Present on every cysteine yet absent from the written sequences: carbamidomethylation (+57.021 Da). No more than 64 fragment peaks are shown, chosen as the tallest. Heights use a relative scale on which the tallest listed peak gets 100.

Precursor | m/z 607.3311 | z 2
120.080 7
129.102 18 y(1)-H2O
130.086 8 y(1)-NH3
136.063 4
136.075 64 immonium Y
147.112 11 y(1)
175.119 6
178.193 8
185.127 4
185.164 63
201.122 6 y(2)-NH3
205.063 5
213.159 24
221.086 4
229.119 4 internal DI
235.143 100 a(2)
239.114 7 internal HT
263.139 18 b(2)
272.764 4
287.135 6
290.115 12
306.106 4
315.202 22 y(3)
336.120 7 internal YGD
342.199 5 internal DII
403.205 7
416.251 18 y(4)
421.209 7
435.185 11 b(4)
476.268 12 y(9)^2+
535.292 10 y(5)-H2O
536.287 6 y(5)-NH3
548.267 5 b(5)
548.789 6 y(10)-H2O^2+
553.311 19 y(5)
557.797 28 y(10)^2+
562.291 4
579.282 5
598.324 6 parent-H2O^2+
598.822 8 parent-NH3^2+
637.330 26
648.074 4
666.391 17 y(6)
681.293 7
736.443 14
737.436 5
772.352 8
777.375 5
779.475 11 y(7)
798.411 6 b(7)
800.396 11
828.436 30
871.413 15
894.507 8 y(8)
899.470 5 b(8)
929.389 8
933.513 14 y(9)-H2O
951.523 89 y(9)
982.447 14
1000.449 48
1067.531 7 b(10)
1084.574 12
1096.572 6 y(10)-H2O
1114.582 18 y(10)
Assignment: VYGDIIHTPAK (confidence 99%)
Calculated monoisotopic mass: 1212.6503 Da | Backbone bonds with an ion: 9 of 10 | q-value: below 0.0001 | Protein match: Succinate-semialdehyde dehydrogenase, mitochondrial (ALDH5A1, P51649) | Organism: Homo sapiens | Precursor neutral mass: 1212.648 Da

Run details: The sample was taken from Homo sapiens. Sample details: material: retinal pigment epithelium, organelle-enriched fraction; clinical group: early AMD (Minnesota Grading System stage 2). Proteins were proteolysed with trypsin. Source instrument: Orbitrap Fusion Lumos.